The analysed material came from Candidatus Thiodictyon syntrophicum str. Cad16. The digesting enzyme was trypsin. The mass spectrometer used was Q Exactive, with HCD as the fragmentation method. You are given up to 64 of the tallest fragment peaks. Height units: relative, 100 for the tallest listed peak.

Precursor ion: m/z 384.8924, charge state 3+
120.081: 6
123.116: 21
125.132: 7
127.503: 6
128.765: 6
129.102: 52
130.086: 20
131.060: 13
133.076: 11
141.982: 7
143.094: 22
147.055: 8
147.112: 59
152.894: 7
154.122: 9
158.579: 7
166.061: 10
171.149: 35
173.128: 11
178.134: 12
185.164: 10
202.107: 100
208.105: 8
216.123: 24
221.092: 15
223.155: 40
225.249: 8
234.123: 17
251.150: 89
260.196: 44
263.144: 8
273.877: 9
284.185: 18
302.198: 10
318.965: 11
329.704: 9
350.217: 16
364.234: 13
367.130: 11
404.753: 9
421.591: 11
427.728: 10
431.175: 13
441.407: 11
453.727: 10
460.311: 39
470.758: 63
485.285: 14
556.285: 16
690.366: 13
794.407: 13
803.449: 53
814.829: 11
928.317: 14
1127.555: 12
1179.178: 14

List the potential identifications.
1. VLHLDDSLLK: 0.99

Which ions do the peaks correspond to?
y1-H2O at 129.102; y1-NH3 at 130.086; y1 at 147.112; a2 at 185.164; y2 at 260.196; b3 at 350.217; int LHL at 364.234; int LDDS at 431.175; y4 at 460.311; y8^2 at 470.758; y6 at 690.366; y7 at 803.449

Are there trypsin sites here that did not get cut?
No missed cleavages.

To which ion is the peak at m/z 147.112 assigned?
m/z 147.112 is due to y1, that is, the last residue (K), charge 1+.

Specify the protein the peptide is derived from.
Fe-S cluster assembly ATPase SufC (THSYN_06855, A0A2K8U5M5), residues 130 to 139.